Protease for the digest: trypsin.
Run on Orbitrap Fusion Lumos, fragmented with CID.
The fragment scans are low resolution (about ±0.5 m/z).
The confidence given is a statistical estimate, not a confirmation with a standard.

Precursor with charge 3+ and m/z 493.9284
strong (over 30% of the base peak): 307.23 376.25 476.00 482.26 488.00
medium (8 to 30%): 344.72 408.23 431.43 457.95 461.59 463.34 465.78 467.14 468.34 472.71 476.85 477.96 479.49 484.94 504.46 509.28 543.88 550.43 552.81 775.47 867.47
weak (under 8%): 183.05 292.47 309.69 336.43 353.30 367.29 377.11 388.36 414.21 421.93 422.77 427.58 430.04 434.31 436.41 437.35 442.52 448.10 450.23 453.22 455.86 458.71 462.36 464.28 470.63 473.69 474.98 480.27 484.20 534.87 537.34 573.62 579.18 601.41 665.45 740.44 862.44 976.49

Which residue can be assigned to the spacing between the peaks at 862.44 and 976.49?
The residue matching the gap of 114.05 is asparagine (N), residue mass 114.04.

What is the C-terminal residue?
K, that is, lysine.

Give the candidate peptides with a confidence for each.
[+229.1629]-LDSDDSNQK[+229.1629] - 0.99

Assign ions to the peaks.
y4++ at 353.30; y1 at 376.25; y1 13C at 377.11; b5++ at 388.36; y6++ at 468.34; precursor-H2O+++ at 488.00; y2 at 504.46; b8-H2O++ at 543.88; b8++ at 552.81; y3-NH3 at 601.41; b5 at 775.47; b6 at 862.44; b7 at 976.49